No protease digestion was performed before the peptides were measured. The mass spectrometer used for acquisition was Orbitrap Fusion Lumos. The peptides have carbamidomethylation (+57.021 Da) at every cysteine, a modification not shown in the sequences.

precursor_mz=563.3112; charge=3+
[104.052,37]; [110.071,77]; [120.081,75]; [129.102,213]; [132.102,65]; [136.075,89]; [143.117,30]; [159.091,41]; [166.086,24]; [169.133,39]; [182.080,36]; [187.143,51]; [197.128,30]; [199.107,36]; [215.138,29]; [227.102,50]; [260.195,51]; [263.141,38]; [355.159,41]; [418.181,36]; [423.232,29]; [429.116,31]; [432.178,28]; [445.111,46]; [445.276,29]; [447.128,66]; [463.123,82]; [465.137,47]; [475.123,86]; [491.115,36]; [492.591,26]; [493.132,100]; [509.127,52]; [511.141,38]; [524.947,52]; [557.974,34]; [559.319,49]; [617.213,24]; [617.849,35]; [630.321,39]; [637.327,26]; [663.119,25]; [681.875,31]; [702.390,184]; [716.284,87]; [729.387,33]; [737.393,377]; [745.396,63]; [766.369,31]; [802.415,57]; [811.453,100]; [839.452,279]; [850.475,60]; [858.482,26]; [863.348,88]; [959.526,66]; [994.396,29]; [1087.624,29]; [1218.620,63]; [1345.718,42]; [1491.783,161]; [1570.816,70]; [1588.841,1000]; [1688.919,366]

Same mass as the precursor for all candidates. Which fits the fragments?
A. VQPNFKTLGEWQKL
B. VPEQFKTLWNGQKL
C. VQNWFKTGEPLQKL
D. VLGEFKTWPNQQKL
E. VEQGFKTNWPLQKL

The answer is B. In terms of matched b and y ions, the counts are 3 for A, 14 for B, 3 for C, 3 for D and 3 for E.

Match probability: 0.99
Peaks accounted for:
y(13): 1588.841
y(12)-H2O++: 737.393
y(12): 1491.783
immonium F: 120.081
y(13)-H2O: 1570.816
y(8): 959.526
y(1): 132.102
y(6): 745.396
int TL-CO: 187.143
y(2): 260.195
int PE: 227.102
y(5): 559.319
y(11)-NH3: 1345.718
immonium W: 159.091
int PEQ: 355.159
a(2): 169.133
int PEQFK: 630.321
int PE-CO: 199.107
y(10)++: 617.849
b(6): 729.387
y(11)++: 681.875
b(2): 197.128
y(4): 445.276
int TL: 215.138
y(9): 1087.624
y(7): 858.482